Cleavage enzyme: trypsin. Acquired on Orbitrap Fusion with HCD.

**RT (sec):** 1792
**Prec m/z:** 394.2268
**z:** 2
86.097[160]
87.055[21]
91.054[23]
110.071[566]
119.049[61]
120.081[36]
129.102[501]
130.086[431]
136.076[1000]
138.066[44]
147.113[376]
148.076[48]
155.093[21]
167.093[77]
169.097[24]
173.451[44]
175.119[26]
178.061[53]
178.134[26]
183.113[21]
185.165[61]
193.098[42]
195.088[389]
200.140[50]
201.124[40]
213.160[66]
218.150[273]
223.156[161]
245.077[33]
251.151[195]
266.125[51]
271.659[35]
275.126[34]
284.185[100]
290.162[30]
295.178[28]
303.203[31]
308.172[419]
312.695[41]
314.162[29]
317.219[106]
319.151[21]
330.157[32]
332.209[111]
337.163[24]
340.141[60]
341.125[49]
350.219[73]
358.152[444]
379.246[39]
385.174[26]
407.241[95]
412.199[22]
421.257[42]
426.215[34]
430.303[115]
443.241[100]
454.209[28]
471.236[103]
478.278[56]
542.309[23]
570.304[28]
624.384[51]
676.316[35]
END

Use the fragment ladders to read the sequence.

Precursor m/z 394.2268 at 2+ works out to 786.439 Da neutral mass.

Beginning at water plus a proton (19.018), read the y ions from the C-terminus:
y1 147.113: +128.095 = K
y2 218.150: +71.037 = A
y3 317.219: +99.069 = V
y4 430.303: +113.084 = L/I
y6 624.384: +194.081 = tentatively G + H, order unknown
Intact peptide (MH+) less the final y ion: 163.06 = Y

b series, N-terminal end first, starting from the mass of a proton (1.007):
b? 358.152: +357.145 = a gap of unknown composition
b? 471.236: +113.084 = L/I
b? 570.304: +99.068 = V
Delta mass, final b ion to full peptide (MH+ minus water): 199.13 = tentatively A + K, order unknown

Sequence with mass gaps: Y[194.081]LVAK. Read L as L or I.

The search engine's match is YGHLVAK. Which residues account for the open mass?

The gap of 194.081 is GH, calculated 194.080.
Total: 786.439 Da calculated, 786.439 Da from the precursor.

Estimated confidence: high
Explained peaks: y1 = 147.11, y2 = 218.15, y3 = 317.22, y4 = 430.30, y5 2+ = 284.19, y6 = 624.38, y6 2+ = 312.70, b3 = 358.15, b4 = 471.24, b5 = 570.30, y1-H2O = 129.10, y1-NH3 = 130.09, y2-H2O = 200.14, y2-NH3 = 201.12, b3-H2O = 340.14, a2 = 193.10, a3 = 330.16, a4 = 443.24, a5 = 542.31, internal GH-CO = 167.09, internal LV-CO = 185.17, internal GH = 195.09, internal LV = 213.16, internal HL-CO = 223.16, internal HL = 251.15, internal GHL = 308.17, internal HLV = 350.22, internal GHLV = 407.24, internal HLVA = 421.26, imm(L/I) = 86.10, imm(H) = 110.07, imm(Y) = 136.08